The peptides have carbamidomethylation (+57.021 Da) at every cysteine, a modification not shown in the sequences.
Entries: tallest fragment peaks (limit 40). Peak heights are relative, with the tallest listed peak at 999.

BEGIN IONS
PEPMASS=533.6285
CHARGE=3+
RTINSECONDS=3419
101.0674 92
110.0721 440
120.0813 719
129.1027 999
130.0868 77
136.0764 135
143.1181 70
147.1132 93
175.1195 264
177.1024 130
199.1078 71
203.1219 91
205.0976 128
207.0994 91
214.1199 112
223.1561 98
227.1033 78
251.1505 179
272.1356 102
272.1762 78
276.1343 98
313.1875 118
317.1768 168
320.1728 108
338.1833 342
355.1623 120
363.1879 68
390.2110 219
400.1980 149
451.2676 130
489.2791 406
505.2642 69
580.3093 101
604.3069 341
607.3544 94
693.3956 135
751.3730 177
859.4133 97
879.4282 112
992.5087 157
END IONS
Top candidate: GVSLHLLQFDVTNR - high, 99%
PTMs: none
Formula: C71H115N21O21
Precursor mass error: +3.8 ppm
Backbone bonds with an ion: 7 of 13
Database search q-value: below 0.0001
Source protein: 3-oxoacyl-[acyl-carrier-protein] reductase (HMPREF9195_00726, A0AA87NRB6)
Peak assignments:
* 175.1195 = y(1)
* 390.2110 = y(3)
* 489.2791 = y(4)
* 604.3069 = y(5)
* 751.3730 = y(6)
* 879.4282 = y(7)
* 992.5087 = y(8)
* 607.3544 = b(6)
* 272.1356 = y(2)-NH3
* 129.1027 = a(2)
* 223.1561 = LH-CO internal
* 251.1505 = LH internal
* 276.1343 = QF internal
* 320.1728 = SLH-H2O internal
* 338.1833 = SLH internal
* 451.2676 = SLHL internal
* 110.0721 = immonium H
* 120.0813 = immonium F
Probable second peptide in the scan: VNWIMVPEQAASEK, charge 3, m/z 534.60; its peaks: y(1) 147.1132, b(2) 214.1199, y(3) 363.1879, b(3) 400.1980, y(5) 505.2642, y(8) 859.4133

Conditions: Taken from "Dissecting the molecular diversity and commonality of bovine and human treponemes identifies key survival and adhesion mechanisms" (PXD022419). Recorded for this sample: material: cell pellet. Digested with trypsin. Recorded on Q Exactive.